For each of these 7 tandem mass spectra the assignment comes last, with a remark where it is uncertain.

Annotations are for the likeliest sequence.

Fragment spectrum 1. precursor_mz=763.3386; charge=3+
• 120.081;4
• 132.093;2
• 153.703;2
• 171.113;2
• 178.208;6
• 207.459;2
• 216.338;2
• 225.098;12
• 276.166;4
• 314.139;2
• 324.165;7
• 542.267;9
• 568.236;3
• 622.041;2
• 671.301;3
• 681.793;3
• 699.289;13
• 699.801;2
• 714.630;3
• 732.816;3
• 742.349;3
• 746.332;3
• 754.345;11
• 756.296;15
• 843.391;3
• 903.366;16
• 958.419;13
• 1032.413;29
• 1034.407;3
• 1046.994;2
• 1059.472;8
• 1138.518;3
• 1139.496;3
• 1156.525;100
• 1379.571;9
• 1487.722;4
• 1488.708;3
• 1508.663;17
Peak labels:
y2 +TR 276.166
y4 +HE 542.267
y5 +E 671.301
y6 +A 742.349
y7 +T 843.391
y8 +D 958.419
y9 +T 1059.472
y10 +P 1156.525
b2 +SH 225.098
b3 +V 324.165
b5 +ED 568.236
b7 +MG 756.296
b8 +F 903.366
b9 +E 1032.413
y10-H2O 1138.518
y10-NH3 1139.496
immonium F 120.081
Ranking:
- SHVEDMGFEVPTDTAEHETR via the M+1 peak, probability 99%

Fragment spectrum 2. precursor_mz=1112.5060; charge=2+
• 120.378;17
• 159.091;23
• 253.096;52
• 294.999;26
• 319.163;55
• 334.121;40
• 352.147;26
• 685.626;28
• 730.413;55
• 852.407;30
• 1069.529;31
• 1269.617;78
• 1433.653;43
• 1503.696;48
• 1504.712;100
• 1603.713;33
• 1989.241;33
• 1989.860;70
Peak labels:
y3 +GDK 319.163
y7 730.413
y10 +SHD 1069.529
y12 +AE 1269.617
y14 +AY 1503.696
y16 2+ +TV 852.407
b2 +WM(ox) 334.121
immonium W 159.091
y14 M+1 1504.712
Ranking:
- WM(ox)EGTVAYAESHDQALVGDK via the M+1 peak, probability 65%
- W(ox)MEGTVAYAESHDQALVGDK via the M+1 peak, probability 20%
Same sequence; the site is what is uncertain.

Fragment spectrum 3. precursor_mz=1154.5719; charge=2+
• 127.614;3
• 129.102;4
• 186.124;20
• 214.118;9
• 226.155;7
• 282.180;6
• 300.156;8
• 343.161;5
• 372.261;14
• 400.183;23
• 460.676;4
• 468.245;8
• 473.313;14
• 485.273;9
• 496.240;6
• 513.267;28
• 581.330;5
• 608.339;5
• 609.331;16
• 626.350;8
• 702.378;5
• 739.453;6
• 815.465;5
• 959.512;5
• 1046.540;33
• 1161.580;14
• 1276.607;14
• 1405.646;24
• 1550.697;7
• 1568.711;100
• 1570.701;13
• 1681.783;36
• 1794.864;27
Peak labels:
y3 +PKK 372.261
y4 +T 473.313
y6 +ND 702.378
y7 +L 815.465
y9 +SG 959.512
y10 +S 1046.540
y11 +D 1161.580
y12 +D 1276.607
y13 +E 1405.646
y14 +Y 1568.711
y15 +I 1681.783
y16 +L 1794.864
b2 +NV 214.118
b3 +E 343.161
b4 +G 400.183
b5 +L 513.267
b6 +L 626.350
y1-H2O 129.102
y14-H2O 1550.697
b5-NH3 496.240
b6-H2O 608.339
b6-NH3 609.331
a2 186.124
a5 485.273
PK internal 226.155
EGL internal 300.156
Ranking:
- NVEGLLIYEDDSSGLNDTPKK via the M+1 peak, probability 99%

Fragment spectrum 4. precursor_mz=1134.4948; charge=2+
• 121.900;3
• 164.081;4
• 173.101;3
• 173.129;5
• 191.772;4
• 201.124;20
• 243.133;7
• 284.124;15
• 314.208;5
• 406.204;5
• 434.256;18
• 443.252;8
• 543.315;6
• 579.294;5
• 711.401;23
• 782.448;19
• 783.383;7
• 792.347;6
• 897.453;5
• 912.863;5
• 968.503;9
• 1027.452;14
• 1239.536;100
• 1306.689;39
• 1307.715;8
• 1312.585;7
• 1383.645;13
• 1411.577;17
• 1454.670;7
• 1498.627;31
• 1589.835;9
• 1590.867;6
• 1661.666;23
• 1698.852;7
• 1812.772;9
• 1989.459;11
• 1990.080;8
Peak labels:
y3 +MRK 434.256
y6 +AYD 783.383
y8 +ED 1027.452
y10 +PD 1239.536
y12 +GD 1411.577
y13 +S 1498.627
y14 +Y 1661.666
y15 2+ +Y 912.863
b2 +TV 201.124
b3 +L 314.208
b4 +E 443.252
a2 173.129
LE internal 243.133
Ranking:
- TVLEYYSGDPDEDAYDMRK via the M+1 peak, probability 99%

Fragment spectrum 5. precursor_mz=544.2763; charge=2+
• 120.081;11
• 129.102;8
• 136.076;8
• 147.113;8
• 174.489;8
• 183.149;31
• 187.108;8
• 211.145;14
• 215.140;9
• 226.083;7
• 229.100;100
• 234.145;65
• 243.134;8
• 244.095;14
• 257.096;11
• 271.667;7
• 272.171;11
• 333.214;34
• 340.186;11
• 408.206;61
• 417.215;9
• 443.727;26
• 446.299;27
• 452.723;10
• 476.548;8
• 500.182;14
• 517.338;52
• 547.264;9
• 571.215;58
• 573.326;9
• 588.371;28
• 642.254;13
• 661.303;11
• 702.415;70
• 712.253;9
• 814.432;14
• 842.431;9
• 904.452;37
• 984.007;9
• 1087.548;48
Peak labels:
y1 +K 147.113
y2 +S 234.145
y3 +V 333.214
y4 +L 446.299
y5 +A 517.338
y6 +A 588.371
y7 +N 702.415
b2 +C(pyrocam)L 257.096
b4 +EN 500.182
b5 +A 571.215
b6 +A 642.254
y1-H2O 129.102
y8-NH3 814.432
a2 229.100
precursor 1087.548
VS internal 187.108
LE-CO internal 215.140
EN-H2O internal 226.083
LE internal 243.134
EN internal 244.095
Ranking:
- C(pyrocam)LENAALVSK, probability 75%

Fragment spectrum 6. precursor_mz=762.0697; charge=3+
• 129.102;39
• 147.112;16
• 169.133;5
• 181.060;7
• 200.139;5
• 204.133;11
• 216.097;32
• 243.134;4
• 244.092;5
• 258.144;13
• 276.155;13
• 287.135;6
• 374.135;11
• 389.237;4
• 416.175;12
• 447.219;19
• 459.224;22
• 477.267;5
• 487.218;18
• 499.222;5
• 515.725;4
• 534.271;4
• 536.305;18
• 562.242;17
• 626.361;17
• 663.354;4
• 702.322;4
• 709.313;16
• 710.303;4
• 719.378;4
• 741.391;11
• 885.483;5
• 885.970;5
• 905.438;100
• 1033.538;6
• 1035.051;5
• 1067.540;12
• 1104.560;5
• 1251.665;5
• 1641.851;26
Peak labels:
y1 +K 147.112
y2 +G 204.133
y4 +NE 447.219
y5 +N(deam) 562.242
y6 +F 709.313
y8 +PV 905.438
y9 +K 1033.538
y10 +A 1104.560
y15 1641.851
y16 2+ +K 885.483
y19 2+ +AEV 1035.051
b2 +SQ 216.097
b3 +A 287.135
b4 +E 416.175
b10 1067.540
b10 2+ 534.271
b12 +IA 1251.665
y1-H2O 129.102
AK internal 200.139
NE internal 244.092
PVFN(deam) internal 459.224
Ranking:
- SQAEVKPNVNIAKPVFN(deam)NEGK, probability 95%

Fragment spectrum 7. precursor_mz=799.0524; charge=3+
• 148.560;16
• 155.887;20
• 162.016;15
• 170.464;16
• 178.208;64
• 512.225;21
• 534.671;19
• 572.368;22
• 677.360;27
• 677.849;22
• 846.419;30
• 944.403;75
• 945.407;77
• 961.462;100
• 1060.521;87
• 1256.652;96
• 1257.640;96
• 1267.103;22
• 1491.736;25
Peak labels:
y7 846.419
y8 +D 961.462
y9 +V 1060.521
y11 +PV 1256.652
y12 2+ +P 677.360
b8 944.403
b9-H2O 2+ 512.225
b8 M+1 945.407
Ranking:
- VAHC(cam)M(ox)LTDPPPVVDEESVLNR via the M+1 peak, probability 90%

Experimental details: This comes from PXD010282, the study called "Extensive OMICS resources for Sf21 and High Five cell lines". Species listed for the study: Spodoptera frugiperda and Trichoplusia ni. The digestion used trypsin. Fragment peaks have been charge-reduced to 1+ wherever their charge could be determined.